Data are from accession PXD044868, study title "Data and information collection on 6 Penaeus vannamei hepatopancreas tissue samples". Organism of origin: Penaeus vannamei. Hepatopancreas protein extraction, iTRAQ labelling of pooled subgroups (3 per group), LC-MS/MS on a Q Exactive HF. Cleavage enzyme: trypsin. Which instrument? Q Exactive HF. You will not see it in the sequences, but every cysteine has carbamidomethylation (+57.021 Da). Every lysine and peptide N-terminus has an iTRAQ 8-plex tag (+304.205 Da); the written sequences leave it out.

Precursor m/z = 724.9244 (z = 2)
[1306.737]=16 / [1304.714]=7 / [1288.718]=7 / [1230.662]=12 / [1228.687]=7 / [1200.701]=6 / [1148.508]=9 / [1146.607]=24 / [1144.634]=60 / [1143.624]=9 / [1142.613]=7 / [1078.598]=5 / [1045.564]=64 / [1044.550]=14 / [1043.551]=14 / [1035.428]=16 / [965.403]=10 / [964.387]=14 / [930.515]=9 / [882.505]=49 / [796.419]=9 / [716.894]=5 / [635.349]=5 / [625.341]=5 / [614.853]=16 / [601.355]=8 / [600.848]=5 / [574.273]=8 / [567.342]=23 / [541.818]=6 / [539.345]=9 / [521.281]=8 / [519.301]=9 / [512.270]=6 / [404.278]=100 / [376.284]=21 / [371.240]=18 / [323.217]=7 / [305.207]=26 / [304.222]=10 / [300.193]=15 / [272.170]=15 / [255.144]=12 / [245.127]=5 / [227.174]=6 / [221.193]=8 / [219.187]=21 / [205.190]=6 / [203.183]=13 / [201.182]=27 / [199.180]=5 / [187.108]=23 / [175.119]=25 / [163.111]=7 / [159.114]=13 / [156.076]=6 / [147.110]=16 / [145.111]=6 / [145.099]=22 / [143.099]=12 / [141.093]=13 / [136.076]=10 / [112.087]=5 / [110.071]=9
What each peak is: y1 (175.119); y2 (272.170); y3 (371.240); y8 (882.505); y9 (1045.564); b1 (404.278); b2 (567.342); b7 (1078.598); y2-NH3 (255.144); a1 (376.284); a2 (539.345); int. PSVVE (512.270); imm(R-NH3) (112.087); imm(Y) (136.076)
Proposed sequence: VYPSVVEVPR
P(correct): 0.99
Alternatives: none
Modified residues: only the fixed ones; Molecular formula: C60[13C]7H109N16[15N]O18; Calculated mass: 1447.8342 Da; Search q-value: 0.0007; From protein: PDGF/VEGF-related factor 1 (VEGF4, A0A3G2KWW0); Residues: 58-67; Observed mass: 1447.834 Da; Residues the ladder does not order: P3-E7